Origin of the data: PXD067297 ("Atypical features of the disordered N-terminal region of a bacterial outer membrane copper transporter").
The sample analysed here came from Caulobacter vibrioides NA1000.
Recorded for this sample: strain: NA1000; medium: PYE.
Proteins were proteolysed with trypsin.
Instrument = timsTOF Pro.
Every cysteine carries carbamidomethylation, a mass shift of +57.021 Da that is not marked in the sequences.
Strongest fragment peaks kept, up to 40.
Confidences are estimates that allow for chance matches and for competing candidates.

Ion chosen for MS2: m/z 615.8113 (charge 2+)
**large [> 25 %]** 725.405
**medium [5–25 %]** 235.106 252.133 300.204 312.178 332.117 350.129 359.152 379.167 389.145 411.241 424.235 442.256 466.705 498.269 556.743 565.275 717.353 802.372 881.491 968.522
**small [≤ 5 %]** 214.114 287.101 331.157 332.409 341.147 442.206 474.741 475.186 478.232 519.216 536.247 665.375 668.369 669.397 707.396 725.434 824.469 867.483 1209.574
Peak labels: y_7 725.405, y_10 968.522, y_2 312.178, int(DSGV) 359.152, y_3 411.241, y_9 881.491, b_9-H2O 802.372, b_3 350.129, a_2 235.106, b_3-H2O 332.117, b_4-H2O 389.145, y_4 498.269, y_7-H2O 707.396, y_6 668.369, y_8 824.469
Top candidate: FDSGVGGLSVHR (99%)
Chemical formula: C53H83N17O17
Precursor error: -5.9 ppm
Bond coverage: 8 of 11
Protein match: Glutamate racemase (murI, A0A0H3CCL4)
Protein positions: 5-16
Protein's organism: Caulobacter vibrioides
Measured neutral mass: 1229.608 Da
Residues the ladder does not order: F1-D2, G7-L8, H11-R12